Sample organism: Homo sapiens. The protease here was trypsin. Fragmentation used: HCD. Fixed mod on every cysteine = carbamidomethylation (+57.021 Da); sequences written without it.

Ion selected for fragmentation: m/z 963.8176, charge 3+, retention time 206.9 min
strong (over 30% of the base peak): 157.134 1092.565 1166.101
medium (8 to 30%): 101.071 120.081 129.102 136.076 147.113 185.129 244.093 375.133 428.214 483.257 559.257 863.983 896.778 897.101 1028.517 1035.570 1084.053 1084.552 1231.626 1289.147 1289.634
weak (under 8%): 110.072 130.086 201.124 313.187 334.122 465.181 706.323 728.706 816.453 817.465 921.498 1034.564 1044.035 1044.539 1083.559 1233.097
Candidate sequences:
- AIQDMFPNMDQEVIRSVLEAQRGNK: probable
Modifications: none
Elemental formula: C122H201N37O40S2
Theoretical neutral mass: 2888.4273 Da
Mass error: +1.3 ppm
Intensity explained: 75%
Bond coverage: 9 of 24
Species: Homo sapiens
Precursor neutral mass: 2888.431 Da
Peaks accounted for: imm(Q) at 101.071, imm(F) at 120.081, y1-H2O at 129.102, y1-NH3 at 130.086, y1 at 147.113, a2 at 157.134, b2 at 185.129, QD internal at 244.093, b3 at 313.187, QDM internal at 375.133, b4 at 428.214, b5 at 559.257, b6 at 706.323, y15^2+ at 863.983, y16^2+ at 921.498, y18^2+ at 1044.035, y18^2+ 13C at 1044.539, y19-H2O^2+ at 1083.559, y19-NH3^2+ at 1084.053, y19-NH3^2+ 13C at 1084.552, y19^2+ at 1092.565, y20^2+ at 1166.101, y21^2+ at 1231.626, y22^2+ at 1289.147